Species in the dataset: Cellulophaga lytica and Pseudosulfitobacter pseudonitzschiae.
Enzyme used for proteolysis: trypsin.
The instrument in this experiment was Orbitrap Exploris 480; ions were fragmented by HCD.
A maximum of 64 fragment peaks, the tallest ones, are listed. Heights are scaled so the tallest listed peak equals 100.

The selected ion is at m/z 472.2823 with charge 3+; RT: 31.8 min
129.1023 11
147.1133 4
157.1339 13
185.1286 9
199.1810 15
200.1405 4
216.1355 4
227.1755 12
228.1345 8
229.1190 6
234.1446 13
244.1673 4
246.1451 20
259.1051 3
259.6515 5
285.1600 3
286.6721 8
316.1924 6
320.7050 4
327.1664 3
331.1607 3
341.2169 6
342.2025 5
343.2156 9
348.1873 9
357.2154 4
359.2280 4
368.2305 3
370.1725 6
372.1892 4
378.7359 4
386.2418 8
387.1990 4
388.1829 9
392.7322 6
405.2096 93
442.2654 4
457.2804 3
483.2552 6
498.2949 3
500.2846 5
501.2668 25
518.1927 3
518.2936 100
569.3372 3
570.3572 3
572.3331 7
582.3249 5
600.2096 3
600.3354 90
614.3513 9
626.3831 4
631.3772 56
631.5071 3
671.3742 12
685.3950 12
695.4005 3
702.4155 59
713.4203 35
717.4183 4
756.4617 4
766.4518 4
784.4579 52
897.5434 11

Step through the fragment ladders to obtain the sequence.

Precursor: m/z 472.2823; charge: 3+; neutral mass: 1413.825 Da.

y series | from C-terminus | start H2O + H+ (19.018):
y1 147.1133: +128.0955 = K
y2 234.1446: +87.0313 = S
y3 348.1873: +114.0427 = N
y4 405.2096: +57.0223 = G
y5 518.2936: +113.0840 = L/I
y6 631.3772: +113.0836 = L/I
y7 702.4155: +71.0383 = A
Last y ion to whole peptide (MH+): 712.42 = an open gap

We read the b series from the N-terminus, starting from a proton (1.007):
b? 386.2418: +385.2345 = an open gap
b? 501.2668: +115.0250 = D
b? 600.3354: +99.0686 = V
b? 713.4203: +113.0849 = L/I
b? 784.4579: +71.0376 = A
b? 897.5434: +113.0855 = L/I

What the steps support is [385.2345]DVLALLGNSK; they leave the rest open. L stands for leucine or isoleucine, which have the same mass.

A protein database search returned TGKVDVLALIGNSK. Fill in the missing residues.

TGKV accounts for the 385.2345 gap (calc. 385.233).
Total: 1413.819 Da calculated, 1413.825 Da from the precursor.

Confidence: high, 99%
Annotation: {"518.2936": "y5", "405.2096": "y4", "600.3354": "b6", "702.4155": "y7", "631.3772": "y6", "784.4579": "b8", "713.4203": "b7", "501.2668": "b5", "199.1810": "internal-LI-CO", "157.1339": "internal-LA-CO", "234.1446": "y2", "227.1755": "internal-LI", "685.3950": "y7-NH3", "897.5434": "b9", "129.1023": "y1-H2O", "348.1873": "y3", "614.3513": "y6-NH3", "185.1286": "internal-LA", "388.1829": "y4-NH3", "386.2418": "b4", "392.7322": "b8^2", "483.2552": "b5-H2O", "316.1924": "y6^2", "500.2846": "y5-H2O", "259.6515": "y5^2", "582.3249": "b6-H2O", "147.1133": "y1", "766.4518": "b8-H2O", "357.2154": "b7^2", "216.1355": "y2-H2O", "372.1892": "internal-IGNS", "387.1990": "y4-H2O", "442.2654": "internal-KVDV", "756.4617": "a8", "331.1607": "y3-NH3", "368.2305": "b4-H2O", "259.1051": "internal-GNS"}